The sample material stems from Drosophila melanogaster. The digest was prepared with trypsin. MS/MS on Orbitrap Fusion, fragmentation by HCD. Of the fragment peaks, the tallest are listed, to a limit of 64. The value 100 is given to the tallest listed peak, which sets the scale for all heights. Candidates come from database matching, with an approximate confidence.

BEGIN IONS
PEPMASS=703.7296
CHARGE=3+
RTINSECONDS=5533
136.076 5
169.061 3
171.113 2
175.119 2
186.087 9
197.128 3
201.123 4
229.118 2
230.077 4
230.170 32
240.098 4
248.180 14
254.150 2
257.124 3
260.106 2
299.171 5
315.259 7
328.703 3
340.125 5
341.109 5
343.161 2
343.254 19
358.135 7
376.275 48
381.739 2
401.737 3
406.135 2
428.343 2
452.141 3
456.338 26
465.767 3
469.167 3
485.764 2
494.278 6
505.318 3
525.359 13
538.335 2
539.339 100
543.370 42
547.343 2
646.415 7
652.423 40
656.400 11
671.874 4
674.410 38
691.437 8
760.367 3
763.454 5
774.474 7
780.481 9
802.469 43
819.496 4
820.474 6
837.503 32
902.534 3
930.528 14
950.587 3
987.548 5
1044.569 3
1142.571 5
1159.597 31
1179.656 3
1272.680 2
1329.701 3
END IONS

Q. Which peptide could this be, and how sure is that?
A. [TMT6plex]-IISMQQGGDLGQIYK[TMT6plex]
Conf.: confident

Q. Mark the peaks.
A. 376.275: y1, 539.339: y2, 652.423: y3, 780.481: y4, 837.503: y5, 950.587: y6, 1179.656: y9, 343.254: b1, 456.338: b2, 543.370: b3, 674.410: b4, 802.469: b5, 930.528: b6, 987.548: b7, 1044.569: b8, 1159.597: b9, 1272.680: b10, 1329.701: b11, 763.454: y4-NH3, 820.474: y5-NH3, 525.359: b3-H2O, 656.400: b4-H2O, 1142.571: b9-NH3, 315.259: a1, 428.343: a2, 646.415: a4, 774.474: a5, 902.534: a6, 171.113: int(LG), 186.087: int(QG), 201.123: int(IS), 229.118: int(DL), 230.077: int(GGD), 257.124: int(QQ), 260.106: int(MQ), 299.171: int(LGQ), 343.161: int(GGDL), 358.135: int(QGGD), 136.076: immonium Y, 230.170: whole tag